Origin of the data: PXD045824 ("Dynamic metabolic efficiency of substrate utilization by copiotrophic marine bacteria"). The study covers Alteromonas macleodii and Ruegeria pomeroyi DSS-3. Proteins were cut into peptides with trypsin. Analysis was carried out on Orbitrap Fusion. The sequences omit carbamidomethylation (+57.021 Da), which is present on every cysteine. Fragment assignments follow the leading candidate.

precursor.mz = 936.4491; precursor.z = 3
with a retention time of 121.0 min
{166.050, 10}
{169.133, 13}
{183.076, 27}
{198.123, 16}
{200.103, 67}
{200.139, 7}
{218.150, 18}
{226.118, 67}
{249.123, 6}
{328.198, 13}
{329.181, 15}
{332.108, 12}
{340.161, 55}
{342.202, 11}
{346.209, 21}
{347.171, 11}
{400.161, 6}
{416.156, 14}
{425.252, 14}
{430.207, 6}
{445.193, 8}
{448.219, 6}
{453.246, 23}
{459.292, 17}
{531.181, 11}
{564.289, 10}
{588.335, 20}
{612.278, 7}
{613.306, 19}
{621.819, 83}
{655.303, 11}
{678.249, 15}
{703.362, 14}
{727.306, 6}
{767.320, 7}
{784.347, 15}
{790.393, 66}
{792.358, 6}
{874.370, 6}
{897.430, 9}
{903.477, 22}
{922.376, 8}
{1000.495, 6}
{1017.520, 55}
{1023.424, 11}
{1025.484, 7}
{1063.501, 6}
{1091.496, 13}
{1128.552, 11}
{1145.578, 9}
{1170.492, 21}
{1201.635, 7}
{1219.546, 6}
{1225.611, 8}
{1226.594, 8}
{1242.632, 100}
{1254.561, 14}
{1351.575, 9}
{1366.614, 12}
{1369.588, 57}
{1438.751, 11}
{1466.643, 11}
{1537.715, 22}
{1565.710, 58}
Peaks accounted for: {"y2 +AK": 218.150, "y3 +Q": 346.209, "y4 +I": 459.292, "y5 +E": 588.335, "y6 +D": 703.362, "y7 +S": 790.393, "y8 +I": 903.477, "y9 +N": 1017.520, "y10 +Q": 1145.578, "y11 +P": 1242.632, "y11++": 621.819, "y13 +PV": 1438.751, "b2 +AQ": 200.103, "b3 +F": 347.171, "b4 +T": 448.219, "b9": 1091.496, "b10 +Y": 1254.561, "b11 +D": 1369.588, "b12 +P": 1466.643, "b13 +V": 1565.710, "y2-H2O": 200.139, "y3-H2O": 328.198, "y3-NH3": 329.181, "y9-NH3": 1000.495, "y10-NH3": 1128.552, "y10-H2O++": 564.289, "y11-NH3": 1225.611, "y11-NH3++": 613.306, "b2-NH3": 183.076, "b4-H2O": 430.207, "b11-H2O": 1351.575, "a9": 1063.501, "a13": 1537.715, "int(PQ-CO)": 198.123, "int(PQ)": 226.118, "int(FT)": 249.123, "int(SDE)": 332.108, "int(PQN)": 340.161, "int(FDH)": 400.161, "int(DHY)": 416.156, "int(ISDE)": 445.193, "int(PQNI)": 453.246, "int(DHYD)": 531.181, "int(PQNISD)": 655.303}
Top candidate: AQFTMLFDHYDPVPQNISDEIQAK - very high, 99%
Modified residues: none
Explained intensity: 84%
Cleavages seen: 17 of 23
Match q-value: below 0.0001
From protein: Elongation factor G (fusA, Q5LMR4)
Protein's organism: Ruegeria pomeroyi
Neutral mass: 2806.325 Da
Order not fixed by the main ion series: A1-Q2, M5-H9, A23-K24